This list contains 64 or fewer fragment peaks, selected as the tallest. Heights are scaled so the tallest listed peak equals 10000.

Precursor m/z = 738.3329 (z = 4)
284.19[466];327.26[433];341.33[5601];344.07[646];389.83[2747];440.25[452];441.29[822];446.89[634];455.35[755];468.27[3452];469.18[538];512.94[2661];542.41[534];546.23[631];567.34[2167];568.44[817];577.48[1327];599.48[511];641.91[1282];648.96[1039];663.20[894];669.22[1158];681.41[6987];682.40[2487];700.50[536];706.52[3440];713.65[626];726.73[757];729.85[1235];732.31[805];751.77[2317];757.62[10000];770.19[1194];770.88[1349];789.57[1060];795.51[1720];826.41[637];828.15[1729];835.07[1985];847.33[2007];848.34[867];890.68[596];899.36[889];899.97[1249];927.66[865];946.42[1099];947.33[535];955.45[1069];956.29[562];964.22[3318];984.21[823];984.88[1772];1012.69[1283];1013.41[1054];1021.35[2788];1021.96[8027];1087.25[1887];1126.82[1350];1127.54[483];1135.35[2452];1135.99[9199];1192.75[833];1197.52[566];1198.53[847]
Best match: [+229.1629]-THVNPMDEEENEVNHVN[+0.9840]GEQENR
Probability correct: 98%
Mods: a TMT 6/10/11-plex tag on the N-terminus and deamidation on N17; Formula: C116[13C]4H185N36[15N]O48S; Mass error: +0.9 ppm; Share of listed intensity explained: 65%; Cleavages seen: 17 of 22; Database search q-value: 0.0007; Measured neutral mass: 2949.302 Da
Peak identities:
284.19: b3 2+
341.33: b4 2+
389.83: b5 2+
440.25: a2
455.35: b6 2+
468.27: b2
469.18: b2 13C
512.94: b7 2+
542.41: y9 2+
546.23: y4
567.34: b3
568.44: b3 13C
577.48: b8 2+
599.48: y10 2+
641.91: b9 2+
648.96: y11 2+
669.22: b15 3+
681.41: b4
682.40: b4 13C
706.52: b10 2+
713.65: y12 2+
732.31: y6
757.62: y19 3+
770.19: y13 2+
795.51: y20 3+
828.15: b12 2+
835.07: y14 2+
847.33: y7
848.34: y7 13C
899.36: y15 2+
946.42: y8
947.33: y8 13C
964.22: y16 2+
1021.35: y17 2+
1087.25: y18 2+
1135.35: y19 2+ or b8-H2O
1192.75: y20 2+
1197.52: y10

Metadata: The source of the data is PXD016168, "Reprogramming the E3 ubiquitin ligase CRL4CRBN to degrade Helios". Sample origin: Homo sapiens. The study develops small-molecule molecular glues that reprogram the CRL4-CRBN E3 ligase to degrade the Treg transcription factor Helios. Global proteomics in Jurkat cells treated with DMSO (triplicate) or 1 µM of compound ALV1 or ALV2 for 4 hours assesses degradation selectivity, with all conditions multiplexed in one TMT 11-plex pool analysed as 24 fractions. The sample: run type: fraction series; strain: Jurkat; material: cells; health: T-cell acute lymphoblastic leukemia cell line; time: 4 hours; tmt channels: vehicle (DMSO) x3, ALV1 1 µM, ALV2 1 µM; fraction: 1. Proteins were cut into peptides with trypsin. MS/MS on Orbitrap Fusion Lumos, fragmentation by CID. Fragment m/z values are accurate only to about 0.5.